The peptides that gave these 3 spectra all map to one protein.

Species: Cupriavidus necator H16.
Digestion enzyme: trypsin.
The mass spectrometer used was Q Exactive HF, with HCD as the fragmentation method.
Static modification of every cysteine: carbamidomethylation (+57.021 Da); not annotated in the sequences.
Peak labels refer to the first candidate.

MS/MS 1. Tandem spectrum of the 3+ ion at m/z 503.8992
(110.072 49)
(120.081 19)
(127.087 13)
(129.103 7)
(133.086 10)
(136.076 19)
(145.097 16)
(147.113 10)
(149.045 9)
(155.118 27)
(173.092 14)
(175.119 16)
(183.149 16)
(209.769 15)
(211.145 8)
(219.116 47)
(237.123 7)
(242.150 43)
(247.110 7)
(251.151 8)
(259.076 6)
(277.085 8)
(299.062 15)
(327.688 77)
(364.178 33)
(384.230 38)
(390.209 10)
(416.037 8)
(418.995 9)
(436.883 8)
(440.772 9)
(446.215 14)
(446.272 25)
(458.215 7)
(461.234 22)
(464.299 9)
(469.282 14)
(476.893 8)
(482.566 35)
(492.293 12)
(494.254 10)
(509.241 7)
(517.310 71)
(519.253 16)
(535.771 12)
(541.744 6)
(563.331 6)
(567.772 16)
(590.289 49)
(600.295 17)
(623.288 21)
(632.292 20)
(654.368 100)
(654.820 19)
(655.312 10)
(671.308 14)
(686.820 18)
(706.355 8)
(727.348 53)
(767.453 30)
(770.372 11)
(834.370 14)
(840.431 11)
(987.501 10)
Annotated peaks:
y1 175.119
y3 390.209
y4 519.253
y5 590.289
y6 727.348
y6(2+) 364.178
y7 840.431
y8 987.501
y8(2+) 494.254
y9(2+) 567.772
y10(2+) 632.292
b2 247.110
y9-CH4SO(2+) 535.771
y10-CH4SO(2+) 600.295
y10-H2O(2+) 623.288
a2 219.116
precursor-CH4SO(3+) 482.566
Imm-H 110.072
Imm-F 120.081
Call: M(+15.99)VEM(+15.99)FIHAEQSR [99%]
Probable second peptide in the scan: AGIIHATIGR, charge 2, m/z 504.80; its peaks: b3 242.150, y4 446.272, b5 492.293, y5 517.310, b6 563.331, y6 654.368, y7 767.453

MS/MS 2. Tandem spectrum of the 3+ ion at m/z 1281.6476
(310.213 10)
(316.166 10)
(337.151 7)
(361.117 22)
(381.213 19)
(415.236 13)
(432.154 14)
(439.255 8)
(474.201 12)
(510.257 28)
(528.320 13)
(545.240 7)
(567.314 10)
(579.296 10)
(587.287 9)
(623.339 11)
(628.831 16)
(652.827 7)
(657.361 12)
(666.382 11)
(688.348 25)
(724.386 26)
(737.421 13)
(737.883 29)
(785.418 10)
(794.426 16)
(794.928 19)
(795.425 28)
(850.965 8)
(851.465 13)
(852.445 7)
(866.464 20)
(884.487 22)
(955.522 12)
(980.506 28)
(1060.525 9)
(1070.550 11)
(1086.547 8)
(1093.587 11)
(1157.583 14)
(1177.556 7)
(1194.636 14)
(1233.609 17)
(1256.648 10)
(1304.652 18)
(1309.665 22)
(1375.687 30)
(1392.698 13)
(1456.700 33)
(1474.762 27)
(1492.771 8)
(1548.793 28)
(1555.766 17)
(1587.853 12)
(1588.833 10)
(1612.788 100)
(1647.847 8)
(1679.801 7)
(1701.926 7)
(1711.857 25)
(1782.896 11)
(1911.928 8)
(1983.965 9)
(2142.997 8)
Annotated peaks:
y3 381.213
y4 510.257
y5 623.339
y6 724.386
y7 795.425
y8 866.464
y9 980.506
y10 1093.587
y11 1194.636
y12 1309.665
y13 1456.700
y14 1555.766
y15 1612.788
y16 1711.857
y17 1782.896
y18 1911.928
y20 2142.997
b3 316.166
b4 415.236
b5 528.320
b6 657.361
b7 785.418
b8 884.487
b9 955.522
b10 1070.550
b11 1233.609
b12 1304.652
b13 1375.687
b14 1474.762
b15 1587.853
y13-CH4SO 1392.698
y15-CH4SO 1548.793
int(PVI) 310.213
int(CAE) 361.117
int(CAEA) 432.154
int(PVIE) 439.255
int(LCAE) 474.201
int(PVIEQ) 567.314
int(PVIEQV) 666.382
Call: AFPVIEQVADYAAVLLCAEAVGVM(+15.99)DTLNAATLEYAK [99%]

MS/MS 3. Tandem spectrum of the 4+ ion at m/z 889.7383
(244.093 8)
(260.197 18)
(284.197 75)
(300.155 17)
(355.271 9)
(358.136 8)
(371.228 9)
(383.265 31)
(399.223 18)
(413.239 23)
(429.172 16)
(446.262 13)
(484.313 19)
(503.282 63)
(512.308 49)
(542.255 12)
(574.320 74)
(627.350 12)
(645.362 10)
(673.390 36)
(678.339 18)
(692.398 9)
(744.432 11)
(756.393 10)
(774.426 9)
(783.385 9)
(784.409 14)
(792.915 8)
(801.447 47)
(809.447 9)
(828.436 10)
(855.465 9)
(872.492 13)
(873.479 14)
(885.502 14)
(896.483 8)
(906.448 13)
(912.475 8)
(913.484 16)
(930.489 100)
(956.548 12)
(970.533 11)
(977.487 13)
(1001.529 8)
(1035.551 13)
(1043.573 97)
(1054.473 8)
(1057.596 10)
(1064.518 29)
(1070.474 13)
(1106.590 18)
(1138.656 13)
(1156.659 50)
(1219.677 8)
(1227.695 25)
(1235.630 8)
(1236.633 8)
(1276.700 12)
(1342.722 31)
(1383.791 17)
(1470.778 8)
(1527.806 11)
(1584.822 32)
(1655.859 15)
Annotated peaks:
y2 260.197
y4 446.262
y5 503.282
y6 574.320
y7 673.390
y8 801.447
y9 930.489
y10 1043.573
y12 1227.695
y13 1342.722
y14 1470.778
y15 1527.806
y16 1584.822
y16(2+) 792.915
y17 1655.859
y17(2+) 828.436
y19(2+) 913.484
b3 284.197
b4 383.265
b5 512.308
b8 885.502
b9 956.548
b10 1057.596
b11 1156.659
b14 1383.791
y3-H2O 371.228
y9-H2O 912.475
b11-H2O 1138.656
a4 355.271
a5 484.313
int(QD) 244.093
int(DAL) 300.155
int(GGQD) 358.136
int(DALL) 413.239
int(PYLATV) 645.362
Call: GLIVEPYLATVVGAYALGLAGGQDALLEQVAGGELK [99%]

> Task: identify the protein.
Acyl-CoA dehydrogenase (H16_A1068, Q0KCR2).

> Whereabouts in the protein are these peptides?
GLIVEPYLATVVGAYALGLAGGQDALLEQVAGGELK (81-116), AFPVIEQVADYAAVLLCAEAVGVMDTLNAATLEYAK (218-253), MVEMFIHAEQSR (272-283).

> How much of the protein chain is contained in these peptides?
Coverage = 84/372 residues = 23%.